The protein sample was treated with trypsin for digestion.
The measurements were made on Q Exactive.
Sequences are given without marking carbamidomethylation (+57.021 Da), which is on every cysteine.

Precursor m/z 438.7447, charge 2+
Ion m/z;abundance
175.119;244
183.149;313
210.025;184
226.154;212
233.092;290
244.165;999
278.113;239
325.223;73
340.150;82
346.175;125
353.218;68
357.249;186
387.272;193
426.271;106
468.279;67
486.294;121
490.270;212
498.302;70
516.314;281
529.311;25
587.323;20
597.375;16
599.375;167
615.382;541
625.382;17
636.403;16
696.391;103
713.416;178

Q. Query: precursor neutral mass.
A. 875.475 Da. Working: subtract the proton mass 1.00728 from the m/z, then multiply by 2.

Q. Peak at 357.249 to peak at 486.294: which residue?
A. Delta = 129.045; match: glutamate (E) (residue mass 129.043).

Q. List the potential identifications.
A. YNIELPK (99%)

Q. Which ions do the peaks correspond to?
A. 244.165 = y2+; 278.113 = b2+; 226.154 = y2-H2O+; 357.249 = y3+; 713.416 = y6+; 599.375 = y5+; 486.294 = y4+; 696.391 = y6-NH3+; 468.279 = y4-H2O+

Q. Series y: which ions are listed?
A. y2, y3, y4, y5 and y6.